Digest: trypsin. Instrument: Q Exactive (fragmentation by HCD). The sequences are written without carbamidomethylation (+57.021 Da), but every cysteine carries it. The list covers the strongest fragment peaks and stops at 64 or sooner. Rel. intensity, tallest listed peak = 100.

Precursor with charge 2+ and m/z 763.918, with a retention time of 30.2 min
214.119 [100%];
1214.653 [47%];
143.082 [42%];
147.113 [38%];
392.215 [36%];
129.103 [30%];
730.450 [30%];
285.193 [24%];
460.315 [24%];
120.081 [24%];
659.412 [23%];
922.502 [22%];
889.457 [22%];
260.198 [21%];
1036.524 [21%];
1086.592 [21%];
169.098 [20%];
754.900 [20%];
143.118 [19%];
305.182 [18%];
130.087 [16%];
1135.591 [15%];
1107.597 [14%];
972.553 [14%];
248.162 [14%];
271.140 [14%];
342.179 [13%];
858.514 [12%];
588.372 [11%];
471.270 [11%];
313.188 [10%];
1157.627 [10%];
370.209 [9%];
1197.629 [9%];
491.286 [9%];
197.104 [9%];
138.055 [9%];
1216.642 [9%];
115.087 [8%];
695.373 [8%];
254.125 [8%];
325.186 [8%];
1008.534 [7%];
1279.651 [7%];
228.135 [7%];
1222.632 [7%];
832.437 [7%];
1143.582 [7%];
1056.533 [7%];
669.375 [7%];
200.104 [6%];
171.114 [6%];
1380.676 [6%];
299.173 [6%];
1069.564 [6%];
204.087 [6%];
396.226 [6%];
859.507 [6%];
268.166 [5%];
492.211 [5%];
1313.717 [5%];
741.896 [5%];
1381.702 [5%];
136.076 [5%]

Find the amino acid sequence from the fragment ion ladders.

At charge 2+, a precursor m/z of 763.918 gives a neutral mass of 1525.821 Da.

y ladder from the C-terminus, baseline water + proton = 19.018:
y1 147.113: +128.095 = K
y2 260.198: +113.085 = L/I
y4 460.315: +200.117 = possibly L/I + S, or T + V (order not shown)
y5 588.372: +128.057 = Q
y6 659.412: +71.040 = A
y7 730.450: +71.038 = A
y8 858.514: +128.064 = Q
y9 972.553: +114.039 = N
y10 1086.592: +114.039 = N
y11 1157.627: +71.035 = A
y12 1214.653: +57.026 = G
y13 1313.717: +99.064 = V
Whole peptide (MH+) minus the last y ion: 213.11 = possibly G + R, or N + V (order not shown)

For the b series, read from the N-terminus and start from a proton (1.007):
b2 143.082: +142.075 = possibly A + A
b3 214.119: +71.037 = A
b4 313.188: +99.069 = V
b5 370.209: +57.021 = G

Partial sequence: {142.075}AVGANNQAAQ{200.117}LK. Each L may be isoleucine.

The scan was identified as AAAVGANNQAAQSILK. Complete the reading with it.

AA weighs 142.074, for the gap of 142.075.
SI weighs 200.116, for the gap of 200.117.
Whole peptide: calculated 1525.821 Da, measured 1525.821.

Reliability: confident
Assigned peaks: y1+ 147.113, y2+ 260.198, y4+ 460.315, y5+ 588.372, y6+ 659.412, y7+ 730.450, y8+ 858.514, y9+ 972.553, y10+ 1086.592, y11+ 1157.627, y12+ 1214.653, y13+ 1313.717, b2+ 143.082, b3+ 214.119, b4+ 313.188, b5+ 370.209, y1-H2O+ 129.103, y1-NH3+ 130.087, y10-NH3+ 1069.564, y12-NH3+ 1197.629, a2+ 115.087, a4+ 285.193, int(AV-CO) 143.118, int(AV) 171.114, int(QA) 200.104, int(AVG) 228.135, int(QAA) 271.140, int(AAVG) 299.173, int(VGAN) 342.179